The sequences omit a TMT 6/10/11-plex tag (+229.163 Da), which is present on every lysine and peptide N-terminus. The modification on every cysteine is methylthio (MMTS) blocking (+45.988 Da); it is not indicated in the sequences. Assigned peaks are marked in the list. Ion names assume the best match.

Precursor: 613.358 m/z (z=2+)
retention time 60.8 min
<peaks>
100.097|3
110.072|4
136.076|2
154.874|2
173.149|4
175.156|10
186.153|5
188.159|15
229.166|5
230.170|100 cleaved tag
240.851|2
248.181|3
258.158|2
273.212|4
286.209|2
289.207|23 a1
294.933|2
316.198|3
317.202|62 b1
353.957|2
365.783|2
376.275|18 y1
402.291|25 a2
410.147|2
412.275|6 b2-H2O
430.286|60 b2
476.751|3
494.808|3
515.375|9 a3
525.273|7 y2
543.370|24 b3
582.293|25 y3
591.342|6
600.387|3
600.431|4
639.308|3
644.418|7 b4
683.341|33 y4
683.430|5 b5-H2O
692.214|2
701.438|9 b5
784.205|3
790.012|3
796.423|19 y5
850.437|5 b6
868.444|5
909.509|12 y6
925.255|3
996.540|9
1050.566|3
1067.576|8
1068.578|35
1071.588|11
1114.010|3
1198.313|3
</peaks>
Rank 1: SIITGCK (near certain)
Modified residues: only the fixed ones; Calculated monoisotopic mass: 1224.6976 Da; Matched intensity: 70%; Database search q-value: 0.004; From protein: Laminin subunit alpha-2 (LAMA2, G1SX80); Protein's organism: Oryctolagus cuniculus; Precursor neutral mass: 1224.701 Da; Termini: one end was not made by the enzyme; Order not shown by the fragments: none

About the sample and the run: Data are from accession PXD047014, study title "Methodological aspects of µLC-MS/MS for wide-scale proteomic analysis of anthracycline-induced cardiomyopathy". Origin (species): Oryctolagus cuniculus. LV myocardium lysed in SDC/urea, TCEP/MMTS, acetone precipitation, Lys-C/trypsin digestion, TMT 10-plex labelling and pooling, high-pH reversed-phase fractionation, microflow (HALO C18, 1 mm) or nanoflow LC on Q Exactive Plus, positive mode MS2. The sample: strain: New Zealand White; material: left ventricular myocardium; tmt channels: daunorubicin-treated and saline control, 3 animals each. The sample was digested using trypsin. MS2 fragmentation method: HCD.